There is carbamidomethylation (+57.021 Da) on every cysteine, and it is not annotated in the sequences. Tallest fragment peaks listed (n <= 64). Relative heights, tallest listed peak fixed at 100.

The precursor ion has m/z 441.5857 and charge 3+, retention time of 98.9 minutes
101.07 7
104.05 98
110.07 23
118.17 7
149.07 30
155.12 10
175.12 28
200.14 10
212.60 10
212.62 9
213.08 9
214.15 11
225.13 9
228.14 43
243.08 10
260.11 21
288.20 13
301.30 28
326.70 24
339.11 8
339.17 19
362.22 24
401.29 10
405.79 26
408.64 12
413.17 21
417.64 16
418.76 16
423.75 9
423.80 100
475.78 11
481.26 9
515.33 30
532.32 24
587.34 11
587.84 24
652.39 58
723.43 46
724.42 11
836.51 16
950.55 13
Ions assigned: {"imm(Q)": 101.07, "imm(M)": 104.05, "imm(H)": 110.07, "y(1)": 175.12, "internal-LN-CO": 200.14, "internal-LN": 228.14, "b(2)-NH3": 243.08, "b(2)": 260.11, "y(2)": 288.20, "y(5)(2+)": 326.70, "y(6)(2+)": 362.22, "y(3)": 401.29, "y(7)(2+)": 418.76, "y(8)(2+)": 475.78, "y(4)": 515.33, "y(9)(2+)": 532.32, "y(10)-NH3(2+)": 587.84, "y(5)": 652.39, "y(6)": 723.43, "y(7)": 836.51, "y(8)": 950.55}
Sequence: MQLNLAHNILR
Confidence: almost certain
Mods: none
Calculated mass: 1321.7289 Da
Mass error: +4.8 ppm
Explained intensity: 60%
Backbone bonds with an ion: 9 of 10
Measured neutral mass: 1321.735 Da
Order not shown by the fragments: M1-Q2

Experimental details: The sample comes from Homo sapiens. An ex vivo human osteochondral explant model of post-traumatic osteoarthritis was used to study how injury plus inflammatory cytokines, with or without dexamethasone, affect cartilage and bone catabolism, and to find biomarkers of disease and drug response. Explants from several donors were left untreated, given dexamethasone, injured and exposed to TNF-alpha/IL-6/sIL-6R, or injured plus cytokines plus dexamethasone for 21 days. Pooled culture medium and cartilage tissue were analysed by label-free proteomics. Conditions of this sample: material: articular cartilage; clinical group: normal (Collins grade 0-1); treatment: no treatment; time: 21 days culture; medium: low-glucose phenol red-free DMEM. Digestion protease: trypsin. For these measurements the instrument was Q Exactive HF-X and fragmentation was done by HCD.